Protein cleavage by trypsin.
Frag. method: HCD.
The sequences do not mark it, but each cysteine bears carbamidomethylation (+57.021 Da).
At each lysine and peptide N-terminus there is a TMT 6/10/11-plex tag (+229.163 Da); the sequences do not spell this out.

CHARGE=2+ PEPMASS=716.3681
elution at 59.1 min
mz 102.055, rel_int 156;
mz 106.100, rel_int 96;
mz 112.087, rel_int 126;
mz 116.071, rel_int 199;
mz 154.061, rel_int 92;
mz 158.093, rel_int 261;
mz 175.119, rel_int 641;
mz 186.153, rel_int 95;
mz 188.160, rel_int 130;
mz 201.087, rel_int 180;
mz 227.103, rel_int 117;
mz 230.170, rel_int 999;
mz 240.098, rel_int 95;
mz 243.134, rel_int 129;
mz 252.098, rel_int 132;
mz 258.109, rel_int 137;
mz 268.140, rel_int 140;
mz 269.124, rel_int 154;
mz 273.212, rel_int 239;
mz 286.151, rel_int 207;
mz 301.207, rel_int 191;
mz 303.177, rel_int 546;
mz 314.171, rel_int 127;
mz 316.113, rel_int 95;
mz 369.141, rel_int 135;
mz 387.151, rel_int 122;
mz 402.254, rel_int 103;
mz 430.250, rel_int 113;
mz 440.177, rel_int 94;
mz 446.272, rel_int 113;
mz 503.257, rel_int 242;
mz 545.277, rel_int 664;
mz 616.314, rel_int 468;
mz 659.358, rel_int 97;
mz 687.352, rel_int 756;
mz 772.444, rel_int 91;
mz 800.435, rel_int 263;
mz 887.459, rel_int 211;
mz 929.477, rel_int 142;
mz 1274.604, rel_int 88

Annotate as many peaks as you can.
y1 = 175.119, y2 = 303.177, y4 = 503.257, y8 = 887.459, b1 = 301.207, b2 = 430.250, b3 = 545.277, b4 = 616.314, b5 = 687.352, b6 = 800.435, b7 = 929.477, y1-17 = 158.093, y2-17 = 286.151, a1 = 273.212, a2 = 402.254, a5 = 659.358, a6 = 772.444, int(EA) = 201.087, int(EQ-18) = 240.098, int(LE) = 243.134, int(EQ) = 258.109, int(ALE) = 314.171, int(EDA) = 316.113, int(EDAA) = 387.151, E immonium = 102.055, R-17 immonium = 112.087, cleaved tag = 230.170

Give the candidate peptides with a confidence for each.
AEDAALEAEQR (secure, 99%)